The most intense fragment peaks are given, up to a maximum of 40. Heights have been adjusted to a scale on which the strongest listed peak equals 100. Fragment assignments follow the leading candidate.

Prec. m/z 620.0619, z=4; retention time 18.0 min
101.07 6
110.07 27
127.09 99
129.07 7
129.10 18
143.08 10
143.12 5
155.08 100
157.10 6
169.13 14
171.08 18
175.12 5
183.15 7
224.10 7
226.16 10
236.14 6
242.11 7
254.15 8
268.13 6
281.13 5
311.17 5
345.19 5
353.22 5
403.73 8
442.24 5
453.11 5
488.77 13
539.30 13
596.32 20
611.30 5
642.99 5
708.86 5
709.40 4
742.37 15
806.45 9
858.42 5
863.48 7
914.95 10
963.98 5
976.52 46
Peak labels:
175.12 → y1 +R
442.24 → y4 +P(ox)GP
539.30 → y5 +P
596.32 → y6 +G
709.40 → y7 +I
806.45 → y8 +P
403.73 → y8^2
863.48 → y9 +G
976.52 → y10 +P(ox)
488.77 → y10^2
858.42 → y18^2
914.95 → y19^2 +P(ox)
155.08 → b2 +GP
254.15 → b3 +V
311.17 → b4 +G
236.14 → b3-H2O
127.09 → a2
226.16 → a3
129.10 → int VG-CO
143.08 → int P(ox)G-CO
157.10 → int VG
171.08 → int P(ox)G
224.10 → int GPS-H2O
242.11 → int GPS
268.13 → int GPP(ox)
110.07 → imm(H)
Interpretation: GPVGPSGPP(ox)GKDGTSGHP(ox)GPIGPP(ox)GPR [weak] or GPVGPSGPP(ox)GKDGTSGHP(ox)GPIGPPGP(ox)R [very weak]
The doubt is over which residue is modified.
Precursor neutral mass: 2476.218 Da

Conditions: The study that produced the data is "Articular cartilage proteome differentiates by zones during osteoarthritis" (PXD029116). Biological source: Homo sapiens. Recorded for this sample: material: articular cartilage; extract: superficial zone. Protease: trypsin. Spectrometer: Q Exactive.